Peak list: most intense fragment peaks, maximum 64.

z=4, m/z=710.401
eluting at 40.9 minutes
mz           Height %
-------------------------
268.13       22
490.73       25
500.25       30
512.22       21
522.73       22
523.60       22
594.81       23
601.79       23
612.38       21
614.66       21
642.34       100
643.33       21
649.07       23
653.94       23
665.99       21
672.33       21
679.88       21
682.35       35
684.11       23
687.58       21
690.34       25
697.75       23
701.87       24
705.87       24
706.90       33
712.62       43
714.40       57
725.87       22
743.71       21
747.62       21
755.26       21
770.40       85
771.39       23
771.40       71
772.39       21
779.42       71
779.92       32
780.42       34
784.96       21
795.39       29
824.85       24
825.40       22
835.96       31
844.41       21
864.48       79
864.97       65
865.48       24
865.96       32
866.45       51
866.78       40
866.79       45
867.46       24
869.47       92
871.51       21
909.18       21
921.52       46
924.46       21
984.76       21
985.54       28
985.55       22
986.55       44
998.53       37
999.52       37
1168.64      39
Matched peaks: 642.34 (y6); 770.40 (y7 +Q); 869.47 (y8 +V); 998.53 (y9 +E); 1168.64 (y11 +GL); 706.90 (y13²⁺ +ML); 866.45 (y24³⁺); 909.18 (y25³⁺ +K); 612.38 (b5); 714.40 (b13²⁺); 779.42 (b14²⁺ +M); 835.96 (b15²⁺ +L); 864.48 (b16²⁺ +G); 614.66 (b17³⁺ +L); 985.54 (b18²⁺ +E); 921.52 (b17²⁺ or b8-H2O); 643.33 (y6+i); 771.39 (y7+i)
Plausible peptides:
1) LKEIKNGRLAMTAMLGLEVQSHITGK (confidence 45%)
2) LKEIKNGRLAMTAMLGLEVQSHLTGK (confidence 45%)
The I/L forms fit the peaks equally well.

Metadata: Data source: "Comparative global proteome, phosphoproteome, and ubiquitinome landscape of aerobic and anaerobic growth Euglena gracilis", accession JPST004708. Derived from Euglena gracilis. Experimental condition: strain: NIES-48; material: cells; treatment: aerobic; medium: nitrogen-free modified Cramer-Myers medium pH 3.5; extract: K-epsilon-GG ubiquitin remnant peptide enrichment; method: timsTOF HT, 60 min gradient, DDA. Peptides were produced with trypsin as the protease. Low-resolution MS/MS; allow 0.5 m/z on fragment masses.